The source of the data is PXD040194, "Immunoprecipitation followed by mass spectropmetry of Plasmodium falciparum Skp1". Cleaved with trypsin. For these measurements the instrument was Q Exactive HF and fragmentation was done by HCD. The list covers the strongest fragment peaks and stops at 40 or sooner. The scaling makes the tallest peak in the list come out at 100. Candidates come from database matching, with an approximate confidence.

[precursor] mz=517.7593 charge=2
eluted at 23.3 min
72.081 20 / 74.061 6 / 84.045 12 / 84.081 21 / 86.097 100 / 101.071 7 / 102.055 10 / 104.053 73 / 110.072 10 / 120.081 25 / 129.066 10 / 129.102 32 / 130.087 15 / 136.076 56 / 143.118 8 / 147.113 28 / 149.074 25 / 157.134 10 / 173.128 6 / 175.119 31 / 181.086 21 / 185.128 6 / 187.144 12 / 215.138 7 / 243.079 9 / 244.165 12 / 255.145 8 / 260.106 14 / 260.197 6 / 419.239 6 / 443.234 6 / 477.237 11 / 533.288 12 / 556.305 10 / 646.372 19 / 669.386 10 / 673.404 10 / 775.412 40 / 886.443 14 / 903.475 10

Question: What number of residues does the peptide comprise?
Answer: Peptide length = 8 residues.

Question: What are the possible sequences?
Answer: MQELNMIR, probability 99%

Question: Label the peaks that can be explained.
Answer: 175.119 (y1) | 419.239 (y3) | 533.288 (y4) | 646.372 (y5) | 775.412 (y6) | 903.475 (y7) | 260.106 (b2) | 886.443 (y7-NH3) | 443.234 (y7-H2O++) | 243.079 (b2-NH3) | 84.045 (Imm-E-H2O) | 86.097 (Imm-L/I) | 101.071 (Imm-Q) | 102.055 (Imm-E) | 104.053 (Imm-M)

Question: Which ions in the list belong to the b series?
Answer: b2.

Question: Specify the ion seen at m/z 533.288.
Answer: m/z 533.288 is y4: the last 4 residues (NMIR), charge 1+.

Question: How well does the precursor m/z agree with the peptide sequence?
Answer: Calc. m/z 517.7597, error -0.8 ppm.